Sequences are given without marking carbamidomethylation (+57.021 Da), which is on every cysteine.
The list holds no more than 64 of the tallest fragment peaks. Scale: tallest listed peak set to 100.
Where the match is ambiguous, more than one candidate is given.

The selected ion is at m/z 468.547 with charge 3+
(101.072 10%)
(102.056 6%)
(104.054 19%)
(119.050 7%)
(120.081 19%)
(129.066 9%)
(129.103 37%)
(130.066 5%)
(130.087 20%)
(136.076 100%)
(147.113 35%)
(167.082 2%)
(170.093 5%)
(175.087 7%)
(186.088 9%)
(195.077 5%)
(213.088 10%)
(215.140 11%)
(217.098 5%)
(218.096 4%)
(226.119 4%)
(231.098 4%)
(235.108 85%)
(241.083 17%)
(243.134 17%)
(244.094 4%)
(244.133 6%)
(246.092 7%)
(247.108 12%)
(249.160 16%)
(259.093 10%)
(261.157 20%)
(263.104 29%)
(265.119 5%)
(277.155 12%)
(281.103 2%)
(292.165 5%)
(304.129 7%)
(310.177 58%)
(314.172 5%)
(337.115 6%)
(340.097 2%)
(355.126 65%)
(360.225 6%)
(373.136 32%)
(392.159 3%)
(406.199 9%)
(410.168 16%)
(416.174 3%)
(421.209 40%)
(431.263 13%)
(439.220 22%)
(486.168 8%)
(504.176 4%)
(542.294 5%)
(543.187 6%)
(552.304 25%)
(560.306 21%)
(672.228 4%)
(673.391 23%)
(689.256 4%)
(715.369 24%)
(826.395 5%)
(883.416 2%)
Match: EENMGQYIEYK (prob. 0.99)
Modified residues: none
Monoisotopic mass: 1402.6075 Da
Intensity explained: 65%
Source protein: 15-hydroxyprostaglandin dehydrogenase [NAD(+)] (HPGD, P15428)
Position in protein: 197-207
Protein's organism: Homo sapiens
Measured neutral mass: 1402.619 Da
Order not fixed by the main ion series: G5-Q6
Fragment annotation:
Imm-Y: 136.076
b3-H2O: 355.126
y2: 310.177
y3-H2O: 421.209
y1-H2O: 129.103
y1: 147.113
b3: 373.136
y4: 552.304
y5: 715.369
y3: 439.220
y1-NH3: 130.087
Imm-M: 104.054
internal IE: 243.134
b2-H2O: 241.083
internal YI-CO: 249.160
internal YI: 277.155
internal IE-CO: 215.140
b2: 259.093
Imm-Q: 101.072
internal GQ: 186.088
internal YIE: 406.199
b4-H2O: 486.168
internal NM: 246.092
a1: 102.056
b5-H2O: 543.187
y2-H2O: 292.165
y6-NH3: 826.395
a2: 231.098
internal NM-CO: 218.096
b4: 504.176
internal EN: 244.094
b6-NH3: 672.228
b6: 689.256
y7-NH3: 883.416

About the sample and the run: Species of origin: Homo sapiens. Experimental condition: method: Q Exactive, LC-MS/MS. The peptides result from digestion with trypsin. Method used for fragmentation: HCD.